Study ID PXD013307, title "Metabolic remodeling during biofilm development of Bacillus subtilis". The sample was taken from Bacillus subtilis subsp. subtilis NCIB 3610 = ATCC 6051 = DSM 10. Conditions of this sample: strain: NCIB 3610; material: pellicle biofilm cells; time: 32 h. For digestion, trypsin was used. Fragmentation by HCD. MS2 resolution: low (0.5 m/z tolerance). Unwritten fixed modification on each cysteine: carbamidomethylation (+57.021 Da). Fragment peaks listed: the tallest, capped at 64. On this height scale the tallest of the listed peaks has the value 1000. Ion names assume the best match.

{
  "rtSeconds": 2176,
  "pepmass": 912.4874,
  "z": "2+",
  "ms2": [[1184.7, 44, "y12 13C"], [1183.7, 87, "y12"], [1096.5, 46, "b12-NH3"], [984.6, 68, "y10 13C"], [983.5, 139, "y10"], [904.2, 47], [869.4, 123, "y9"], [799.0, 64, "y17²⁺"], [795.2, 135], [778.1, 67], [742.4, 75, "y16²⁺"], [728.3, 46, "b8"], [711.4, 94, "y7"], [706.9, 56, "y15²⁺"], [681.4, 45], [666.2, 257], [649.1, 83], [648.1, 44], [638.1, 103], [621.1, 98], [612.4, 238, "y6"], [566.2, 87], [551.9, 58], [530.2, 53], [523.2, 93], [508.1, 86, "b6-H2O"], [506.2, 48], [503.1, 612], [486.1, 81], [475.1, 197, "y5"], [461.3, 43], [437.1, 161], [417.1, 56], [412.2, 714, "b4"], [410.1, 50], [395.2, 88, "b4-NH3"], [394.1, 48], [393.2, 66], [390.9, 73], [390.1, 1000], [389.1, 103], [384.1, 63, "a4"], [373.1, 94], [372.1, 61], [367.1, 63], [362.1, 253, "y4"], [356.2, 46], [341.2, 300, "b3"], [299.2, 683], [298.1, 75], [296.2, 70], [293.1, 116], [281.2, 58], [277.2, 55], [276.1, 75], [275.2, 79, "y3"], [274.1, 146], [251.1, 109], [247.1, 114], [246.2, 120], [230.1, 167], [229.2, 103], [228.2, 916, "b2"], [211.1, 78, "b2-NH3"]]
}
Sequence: LNIAGGDSLNGTVHISGAK (toss-up); alternatively LNLAGGDSLNGTVHISGAK (toss-up)
The I/L forms fit the peaks equally well.